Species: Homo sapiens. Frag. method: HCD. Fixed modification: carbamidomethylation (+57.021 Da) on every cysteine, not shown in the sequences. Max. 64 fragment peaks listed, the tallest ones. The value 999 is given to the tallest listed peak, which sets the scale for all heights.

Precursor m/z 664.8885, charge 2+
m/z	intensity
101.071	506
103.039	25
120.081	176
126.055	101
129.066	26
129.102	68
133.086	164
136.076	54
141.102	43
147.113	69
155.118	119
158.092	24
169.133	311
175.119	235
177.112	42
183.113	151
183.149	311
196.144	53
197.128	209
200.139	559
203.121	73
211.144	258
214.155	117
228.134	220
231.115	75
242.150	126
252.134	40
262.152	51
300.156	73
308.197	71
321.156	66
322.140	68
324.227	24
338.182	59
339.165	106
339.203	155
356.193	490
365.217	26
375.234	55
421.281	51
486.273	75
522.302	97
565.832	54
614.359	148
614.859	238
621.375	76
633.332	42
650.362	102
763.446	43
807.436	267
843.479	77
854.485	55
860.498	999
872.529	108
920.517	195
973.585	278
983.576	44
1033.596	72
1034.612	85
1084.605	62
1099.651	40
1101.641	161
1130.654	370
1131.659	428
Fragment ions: 175.119 y1 +R; 262.152 y2 +S; 375.234 y3 +L; 522.302 y4 +F; 650.362 y5 +Q; 763.446 y6 +L; 860.498 y7 +P; 973.585 y8 +L; 1101.641 y9 +Q; 228.134 b2 +NL; 356.193 b3 +Q; 158.092 y1-NH3; 633.332 y5-NH3; 843.479 y7-NH3; 1084.605 y9-NH3; 338.182 b3-H2O; 339.165 b3-NH3; 200.139 a2; 183.149 internal LP-CO; 211.144 internal LP; 214.155 internal LQ-CO; 242.150 internal LQ; 324.227 internal LPL; 339.203 internal QLP; 486.273 internal PLQF; 101.071 immonium Q; 120.081 immonium F
First choice: NLQLPLQFLSR (confident)
Mods: none
Elemental formula: C61H101N17O16
Monoisotopic mass: 1327.7612 Da
Share of listed intensity explained: 57%
Backbone bonds with an ion: 9 of 10
Organism: Homo sapiens
Measured neutral mass: 1327.762 Da
Stretches of unproven order: N1-L2